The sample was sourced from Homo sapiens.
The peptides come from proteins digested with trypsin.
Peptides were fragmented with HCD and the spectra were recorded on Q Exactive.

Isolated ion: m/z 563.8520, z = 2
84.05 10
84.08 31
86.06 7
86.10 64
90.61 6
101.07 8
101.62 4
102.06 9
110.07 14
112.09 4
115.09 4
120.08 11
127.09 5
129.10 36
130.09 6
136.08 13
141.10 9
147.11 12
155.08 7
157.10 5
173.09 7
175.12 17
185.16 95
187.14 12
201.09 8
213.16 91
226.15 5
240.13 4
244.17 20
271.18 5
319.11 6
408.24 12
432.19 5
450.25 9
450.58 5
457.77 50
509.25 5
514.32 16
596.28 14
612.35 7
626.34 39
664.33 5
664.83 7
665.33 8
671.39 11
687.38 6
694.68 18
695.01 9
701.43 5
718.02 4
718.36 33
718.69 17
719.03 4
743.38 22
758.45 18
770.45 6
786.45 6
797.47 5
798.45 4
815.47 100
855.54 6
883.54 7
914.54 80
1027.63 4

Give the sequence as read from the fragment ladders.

For the precursor at m/z 563.8520 in charge state 2+, the neutral mass is 1125.689 Da.

Series: y; read from: C-terminus; start: water plus a proton (19.018):
y1 147.11: +128.09 = K
y2 244.17: +97.06 = P
y? 701.43: +457.26 = residues not identified by this step
y? 758.45: +57.02 = G
y? 815.47: +57.02 = G
y? 914.54: +99.07 = V
y? 1027.63: +113.09 = L/I
End of the y ladder to MH+: 99.07 = V

b ions, from the N-terminus, starting at a proton (1.007):
b2 213.16: +212.15 = a gap that may be L/I + V (this step gives no order)
b? 770.45: +557.29 = residues not identified by this step
b? 883.54: +113.09 = L/I
Step from the final b ion to the whole peptide (MH+ - H2O): 225.15 = a gap that may be K + P (this step gives no order)

Between the cleavages of b 770.45 and y 701.43, by the precursor mass: 344.18 = residues not identified by this step

What the steps support is VLVGG[344.18]LPK; they leave the rest open. Leu and Ile weigh the same, so both are written L.

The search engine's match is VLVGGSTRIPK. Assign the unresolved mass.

Gap 344.18 -> STR (344.181)
Whole peptide: calculated 1125.687 Da, measured 1125.689.

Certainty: 0.99
Fragment matches: {"y8": 815.47, "a2": 185.16, "b2": 213.16, "y9": 914.54, "imm L/I": 86.10, "y9++": 457.77, "y1-H2O": 129.10, "imm K-NH3": 84.08, "y2": 244.17, "y7": 758.45, "y10++": 514.32, "y8++": 408.24, "y1": 147.11, "b9": 883.54, "y1-NH3": 130.09, "a9": 855.54, "b8": 770.45, "y6": 701.43, "y2-H2O": 226.15, "int(VG)": 157.10, "imm R-NH3": 112.09, "y10": 1027.63, "y8-NH3": 798.45}